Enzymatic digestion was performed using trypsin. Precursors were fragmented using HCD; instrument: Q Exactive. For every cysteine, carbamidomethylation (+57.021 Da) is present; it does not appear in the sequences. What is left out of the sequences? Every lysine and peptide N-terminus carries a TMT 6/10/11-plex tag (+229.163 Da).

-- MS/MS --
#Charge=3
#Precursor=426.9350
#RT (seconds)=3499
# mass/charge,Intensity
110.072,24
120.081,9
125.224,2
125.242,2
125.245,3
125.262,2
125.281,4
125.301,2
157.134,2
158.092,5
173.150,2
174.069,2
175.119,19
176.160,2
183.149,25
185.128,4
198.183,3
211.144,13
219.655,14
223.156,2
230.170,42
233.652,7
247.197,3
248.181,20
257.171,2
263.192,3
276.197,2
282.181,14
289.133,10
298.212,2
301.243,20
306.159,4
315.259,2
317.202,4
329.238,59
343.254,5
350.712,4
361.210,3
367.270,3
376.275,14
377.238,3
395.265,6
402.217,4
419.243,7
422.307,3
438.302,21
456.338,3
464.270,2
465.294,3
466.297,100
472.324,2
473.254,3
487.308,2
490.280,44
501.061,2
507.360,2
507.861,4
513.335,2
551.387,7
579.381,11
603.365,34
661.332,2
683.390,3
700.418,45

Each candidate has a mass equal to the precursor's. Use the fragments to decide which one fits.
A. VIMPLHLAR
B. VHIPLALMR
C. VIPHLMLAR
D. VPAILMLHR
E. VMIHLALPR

B, VHIPLALMR.

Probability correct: 0.99
Interpreted peaks:
466.297  b2
329.238  b1
700.418  y6
490.280  y4
230.170  whole tag
603.365  y5
183.149  int(IP-CO)
110.072  imm(H)
438.302  a2
301.243  a1
175.119  y1
282.181  int(PLA)
211.144  int(IP)
579.381  b3
289.133  y2-NH3
419.243  y3
233.652  b2^2
551.387  a3
395.265  b5^2
158.092  y1-NH3
185.128  int(LA)
350.712  y6^2
306.159  y2
402.217  y3-NH3
683.390  y6-NH3
473.254  y4-NH3
298.212  int(LAL)
157.134  int(LA-CO)